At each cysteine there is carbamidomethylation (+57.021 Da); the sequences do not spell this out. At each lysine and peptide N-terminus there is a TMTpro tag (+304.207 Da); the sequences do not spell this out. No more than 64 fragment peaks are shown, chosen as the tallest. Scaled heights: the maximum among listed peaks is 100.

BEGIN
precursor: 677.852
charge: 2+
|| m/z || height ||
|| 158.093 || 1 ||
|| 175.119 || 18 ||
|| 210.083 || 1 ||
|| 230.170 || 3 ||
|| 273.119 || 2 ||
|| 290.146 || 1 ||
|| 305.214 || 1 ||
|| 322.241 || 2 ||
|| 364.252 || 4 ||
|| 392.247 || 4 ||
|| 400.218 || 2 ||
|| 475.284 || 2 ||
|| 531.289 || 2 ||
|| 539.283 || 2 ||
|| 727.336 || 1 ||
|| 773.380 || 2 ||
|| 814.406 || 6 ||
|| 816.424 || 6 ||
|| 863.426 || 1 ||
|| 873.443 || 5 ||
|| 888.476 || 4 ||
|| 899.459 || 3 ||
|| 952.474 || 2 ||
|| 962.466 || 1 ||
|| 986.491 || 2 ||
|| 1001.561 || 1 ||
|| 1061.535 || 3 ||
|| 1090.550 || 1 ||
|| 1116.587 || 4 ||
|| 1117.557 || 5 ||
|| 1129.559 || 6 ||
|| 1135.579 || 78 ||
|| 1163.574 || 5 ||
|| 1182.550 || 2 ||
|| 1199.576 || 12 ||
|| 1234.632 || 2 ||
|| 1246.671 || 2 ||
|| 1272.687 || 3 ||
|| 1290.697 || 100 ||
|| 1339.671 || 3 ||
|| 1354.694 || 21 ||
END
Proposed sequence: SM[Oxidation]PTSGAIDR
Posterior probability: 0.90
Other possibilities: nothing close
Chemical formula: C49[13C]7H96N14[15N]2O20S
Theoretical neutral mass: 1353.6883 Da
Explained intensity: 24%
Protein: Phosphoglucomutase-1 (PGM1, A0A9F2PLB6)
Species: Python bivittatus
Neutral mass: 1353.689 Da
Order not shown by the fragments: P3-S5, G6-A7
Assigned peaks: y1-NH3 at 158.093; y1 at 175.119; y2-NH3 at 273.119; y2 at 290.146; intact tag at 305.214; a1 at 364.252; b1 at 392.247; b2-CH4SO at 475.284; y5 at 531.289; b2 at 539.283; y8 at 816.424; b6-H2O at 863.426; b7-CH4SO at 888.476; y9-CH4SO at 899.459; b7 at 952.474; b8-CH4SO at 1001.561; b9-CH4SO at 1116.587; precursor at 1354.694

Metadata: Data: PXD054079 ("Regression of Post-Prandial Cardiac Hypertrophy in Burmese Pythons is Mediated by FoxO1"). Material from Python bivittatus was analysed. Conditions of this sample: material: heart ventricle tissue; mixed: pooled feeding timepoints (TMT multiplex). Digestion: trypsin. MS/MS acquired on Q Exactive HF-X. Fragment m/z values are singly charged equivalents where a charge could be assigned, and as recorded otherwise.